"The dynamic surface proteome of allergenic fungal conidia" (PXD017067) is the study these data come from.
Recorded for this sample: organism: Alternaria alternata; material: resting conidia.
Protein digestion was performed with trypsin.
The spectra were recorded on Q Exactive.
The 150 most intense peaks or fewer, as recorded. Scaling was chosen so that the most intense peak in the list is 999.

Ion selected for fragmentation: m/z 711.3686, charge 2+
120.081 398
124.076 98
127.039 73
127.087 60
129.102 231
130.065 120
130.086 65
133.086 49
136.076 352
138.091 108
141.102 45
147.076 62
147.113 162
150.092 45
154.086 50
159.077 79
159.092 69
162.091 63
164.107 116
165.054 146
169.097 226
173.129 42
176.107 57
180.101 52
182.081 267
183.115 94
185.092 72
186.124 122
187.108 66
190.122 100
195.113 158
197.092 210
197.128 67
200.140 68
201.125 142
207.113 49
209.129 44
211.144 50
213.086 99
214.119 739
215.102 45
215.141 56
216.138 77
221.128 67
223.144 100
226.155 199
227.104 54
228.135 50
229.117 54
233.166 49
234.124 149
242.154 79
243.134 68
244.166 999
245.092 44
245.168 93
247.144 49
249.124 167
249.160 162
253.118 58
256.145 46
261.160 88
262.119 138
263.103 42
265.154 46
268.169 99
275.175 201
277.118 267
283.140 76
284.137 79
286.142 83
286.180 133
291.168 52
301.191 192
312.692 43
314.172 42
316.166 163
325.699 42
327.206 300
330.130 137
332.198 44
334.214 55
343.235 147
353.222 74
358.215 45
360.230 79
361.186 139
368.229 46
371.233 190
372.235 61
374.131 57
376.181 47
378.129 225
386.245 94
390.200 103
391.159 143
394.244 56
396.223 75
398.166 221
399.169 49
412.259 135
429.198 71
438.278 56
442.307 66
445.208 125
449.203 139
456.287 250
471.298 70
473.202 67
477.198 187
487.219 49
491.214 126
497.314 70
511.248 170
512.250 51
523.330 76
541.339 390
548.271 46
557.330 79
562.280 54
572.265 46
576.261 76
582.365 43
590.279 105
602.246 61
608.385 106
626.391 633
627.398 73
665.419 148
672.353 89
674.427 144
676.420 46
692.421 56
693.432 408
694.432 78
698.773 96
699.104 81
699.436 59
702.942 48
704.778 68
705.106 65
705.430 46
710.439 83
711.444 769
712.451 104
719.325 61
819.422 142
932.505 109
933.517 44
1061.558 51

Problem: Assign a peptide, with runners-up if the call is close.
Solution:
* VNFELFDDVVPK - 0.99

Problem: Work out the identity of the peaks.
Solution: 120.08 [immonium F]; 129.10 [y1-H2O]; 130.09 [y1-NH3]; 147.11 [y1]; 186.12 [a2]; 197.09 [b2-NH3]; 214.12 [b2]; 226.16 [y2-H2O]; 244.17 [y2]; 245.17 [y2+i]; 314.17 [internal DVV]; 330.13 [internal DDV]; 343.24 [y3]; 361.19 [b3]; 378.13 [internal FDD]; 390.20 [internal FEL]; 391.16 [internal NFE]; 429.20 [internal DDVV]; 442.31 [y4]; 473.20 [b4-NH3]; 477.20 [internal FDDV]; 491.21 [internal LFDD]; 557.33 [y5]; 672.35 [y6]; 819.42 [y7]; 932.51 [y8]; 1061.56 [y9]

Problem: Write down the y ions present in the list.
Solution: y1, y2, y3, y4, y5, y6, y7, y8 and y9.

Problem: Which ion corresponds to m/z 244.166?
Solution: The peak at m/z 244.166 is the ion y2, which here means the last 2 residues (PK), charge 1+.

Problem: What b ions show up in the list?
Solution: b2 and b3.